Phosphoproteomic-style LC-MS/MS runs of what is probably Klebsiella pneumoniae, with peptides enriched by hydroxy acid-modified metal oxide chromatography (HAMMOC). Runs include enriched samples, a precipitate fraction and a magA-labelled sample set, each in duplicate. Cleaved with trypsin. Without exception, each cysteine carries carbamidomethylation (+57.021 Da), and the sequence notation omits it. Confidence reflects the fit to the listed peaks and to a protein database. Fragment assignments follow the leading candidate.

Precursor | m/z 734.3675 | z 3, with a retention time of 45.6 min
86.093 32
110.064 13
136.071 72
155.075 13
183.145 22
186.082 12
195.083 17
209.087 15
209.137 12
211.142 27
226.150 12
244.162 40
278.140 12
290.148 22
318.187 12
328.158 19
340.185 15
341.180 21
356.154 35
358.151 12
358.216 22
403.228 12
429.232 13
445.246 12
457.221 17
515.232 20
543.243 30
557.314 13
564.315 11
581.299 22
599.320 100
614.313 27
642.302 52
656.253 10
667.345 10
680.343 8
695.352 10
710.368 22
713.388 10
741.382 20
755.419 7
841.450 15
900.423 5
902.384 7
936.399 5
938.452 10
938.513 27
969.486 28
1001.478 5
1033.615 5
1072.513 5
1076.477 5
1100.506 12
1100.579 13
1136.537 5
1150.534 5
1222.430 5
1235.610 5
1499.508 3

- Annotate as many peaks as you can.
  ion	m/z
b2	186.082
int PL	211.142
y2	244.162
int PLE	340.185
y3-NH3	341.180
int PGSN	356.154
int YGH	358.151
y3	358.216
y4	445.246
int YGHV	457.221
a5	515.232
b5	543.243
y6-H2O	581.299
y6	599.320
a6	614.313
b6	642.302
y7-H2O	710.368
a7	713.388
b7	741.382
y8	841.450
y9	938.513
b9	969.486
y19 2+	1072.513
b10	1100.506

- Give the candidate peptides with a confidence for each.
  GQYGHVVIDMYPLEPGSNPK
Confidence in the match: near certain

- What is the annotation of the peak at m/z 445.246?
  m/z 445.246 represents y4, namely the last 4 residues (SNPK), charge 1+.

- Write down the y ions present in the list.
  y2, y3, y4, y6, y8, y9 and y19.

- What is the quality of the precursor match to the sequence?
  A theoretical m/z of 734.3614 puts the error at +8.3 ppm.

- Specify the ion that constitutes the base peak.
  The peak at m/z 599.320 belongs to y6, i.e. the last 6 residues (PGSNPK), charge 1+.